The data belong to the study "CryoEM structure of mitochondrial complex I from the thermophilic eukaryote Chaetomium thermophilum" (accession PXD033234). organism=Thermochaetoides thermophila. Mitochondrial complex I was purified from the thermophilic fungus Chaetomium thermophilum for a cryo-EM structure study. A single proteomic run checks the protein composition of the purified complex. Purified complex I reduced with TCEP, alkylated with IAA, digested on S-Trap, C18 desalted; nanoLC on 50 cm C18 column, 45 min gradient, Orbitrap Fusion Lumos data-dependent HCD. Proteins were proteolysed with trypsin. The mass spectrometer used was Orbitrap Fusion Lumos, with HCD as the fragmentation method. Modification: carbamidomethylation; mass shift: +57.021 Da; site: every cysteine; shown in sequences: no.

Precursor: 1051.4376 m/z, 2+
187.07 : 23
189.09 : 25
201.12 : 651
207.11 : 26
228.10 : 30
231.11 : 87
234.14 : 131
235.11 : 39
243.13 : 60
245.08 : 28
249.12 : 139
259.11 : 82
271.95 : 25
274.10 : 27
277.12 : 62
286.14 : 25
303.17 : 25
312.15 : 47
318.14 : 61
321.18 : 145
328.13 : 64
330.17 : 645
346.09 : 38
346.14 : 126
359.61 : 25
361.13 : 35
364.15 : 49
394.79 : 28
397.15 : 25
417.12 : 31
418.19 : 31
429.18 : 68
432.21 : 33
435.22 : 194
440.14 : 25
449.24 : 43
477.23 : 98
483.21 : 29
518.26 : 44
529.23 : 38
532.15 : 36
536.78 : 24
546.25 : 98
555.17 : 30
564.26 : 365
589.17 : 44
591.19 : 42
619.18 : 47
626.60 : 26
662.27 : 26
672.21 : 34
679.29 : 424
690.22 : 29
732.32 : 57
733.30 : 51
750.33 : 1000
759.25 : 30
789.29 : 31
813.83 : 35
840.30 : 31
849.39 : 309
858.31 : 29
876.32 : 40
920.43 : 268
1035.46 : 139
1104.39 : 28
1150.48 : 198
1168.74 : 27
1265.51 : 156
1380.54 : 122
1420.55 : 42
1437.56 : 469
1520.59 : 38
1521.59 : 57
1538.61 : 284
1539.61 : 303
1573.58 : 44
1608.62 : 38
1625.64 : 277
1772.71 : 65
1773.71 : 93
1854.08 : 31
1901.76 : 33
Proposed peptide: SIEFSTGDDDDAVADENSSK
Estimated probability: 0.99
PTMs: none; Molecular formula: C84H128N22O41; Explained intensity: 86%; Bonds covered: 17 of 19; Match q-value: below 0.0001; Source protein: Protein CASP (CTHT_0067910, G0SGX5); Taxon: Chaetomium thermophilum; Observed mass: 2100.861 Da; Residues whose order the peaks leave open: S1-I2, S19-K20
Fragment annotation: {"y7": 750.33, "b2": 201.12, "b3": 330.17, "y14": 1437.56, "y6": 679.29, "b5": 564.26, "y8": 849.39, "b15 M+1": 1539.61, "b15": 1538.61, "y16": 1625.64, "y9": 920.43, "y11": 1150.48, "y4": 435.22, "y12": 1265.51, "y3": 321.18, "internal-EF-CO": 249.12, "y10": 1035.46, "y2": 234.14, "internal-EFS-H2O": 346.14, "y13": 1380.54, "b4": 477.23, "b5-H2O": 546.25, "y17 M+1": 1773.71, "internal-EF-H2O": 259.11, "y17": 1772.71, "internal-EF": 277.12, "internal-IE": 243.13, "b15-H2O M+1": 1521.59, "y7-H2O": 732.32, "y7-NH3": 733.30, "internal-EFS": 364.15, "b3-H2O": 312.15, "a4": 449.24, "internal-FS": 235.11, "b15-H2O": 1520.59, "internal-DDD": 346.09, "y16-NH3": 1608.62, "internal-STGD": 361.13, "y18": 1901.76, "y4-NH3": 418.19, "internal-DDDA": 417.12, "internal-DE": 245.08, "internal-TGD": 274.10, "internal-FS-CO": 207.11, "y6-NH3": 662.27, "internal-DAV": 286.14, "internal-ST": 189.09, "y3-H2O": 303.17, "internal-DA": 187.07}